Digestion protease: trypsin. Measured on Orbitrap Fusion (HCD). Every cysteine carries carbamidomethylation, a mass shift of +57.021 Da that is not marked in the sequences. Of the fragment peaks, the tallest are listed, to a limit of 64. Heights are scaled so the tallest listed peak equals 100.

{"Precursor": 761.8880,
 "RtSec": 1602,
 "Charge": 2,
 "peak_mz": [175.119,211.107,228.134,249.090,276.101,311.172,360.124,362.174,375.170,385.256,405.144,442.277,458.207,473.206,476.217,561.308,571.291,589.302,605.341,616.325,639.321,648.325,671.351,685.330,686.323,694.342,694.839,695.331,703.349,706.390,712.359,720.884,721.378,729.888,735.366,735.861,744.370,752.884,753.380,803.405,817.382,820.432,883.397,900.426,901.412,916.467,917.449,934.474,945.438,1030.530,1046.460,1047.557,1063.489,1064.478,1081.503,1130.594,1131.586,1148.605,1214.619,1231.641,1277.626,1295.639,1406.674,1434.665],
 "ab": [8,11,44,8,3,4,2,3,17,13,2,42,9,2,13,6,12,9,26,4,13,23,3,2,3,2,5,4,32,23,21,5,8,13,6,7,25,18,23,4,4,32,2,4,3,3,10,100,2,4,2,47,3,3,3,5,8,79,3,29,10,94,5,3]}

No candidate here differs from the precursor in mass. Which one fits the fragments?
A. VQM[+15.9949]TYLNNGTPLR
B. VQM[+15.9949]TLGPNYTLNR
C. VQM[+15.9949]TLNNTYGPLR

C (VQM[+15.9949]TLNNTYGPLR). The matched b and y ions number 10 for A, 11 for B and 19 for C.

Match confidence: 99%
Peak identities: {"175.119": "y1+", "211.107": "b2-NH3+", "228.134": "b2+", "249.090": "internal M[+15.9949]T", "276.101": "internal QM[+15.9949]", "311.172": "b3-CH4SO+", "362.174": "internal M[+15.9949]TL", "375.170": "b3+", "385.256": "y3+", "442.277": "y4+", "458.207": "b4-H2O+", "476.217": "b4+", "561.308": "a5+", "571.291": "b5-H2O+", "589.302": "b5+", "605.341": "y5+", "616.325": "y11-CH4SO++", "639.321": "y11-H2O++", "648.325": "y11++", "685.330": "b6-H2O+", "686.323": "b6-NH3+", "703.349": "b6+", "706.390": "y6+", "712.359": "y12++", "729.888": "prec-CH4SO++", "752.884": "prec-H2O++", "753.380": "prec-NH3++", "803.405": "y7-NH3+", "817.382": "b7+", "820.432": "y7+", "900.426": "b8-H2O+", "901.412": "b8-NH3+", "916.467": "y8-H2O+", "917.449": "y8-NH3+", "934.474": "y8+", "1030.530": "y9-NH3+", "1047.557": "y9+", "1063.489": "b9-H2O+", "1064.478": "b9-NH3+", "1081.503": "b9+", "1130.594": "y10-H2O+", "1131.586": "y10-NH3+", "1148.605": "y10+", "1231.641": "y11-CH4SO+", "1277.626": "y11-H2O+", "1295.639": "y11+", "1406.674": "y12-NH3+"}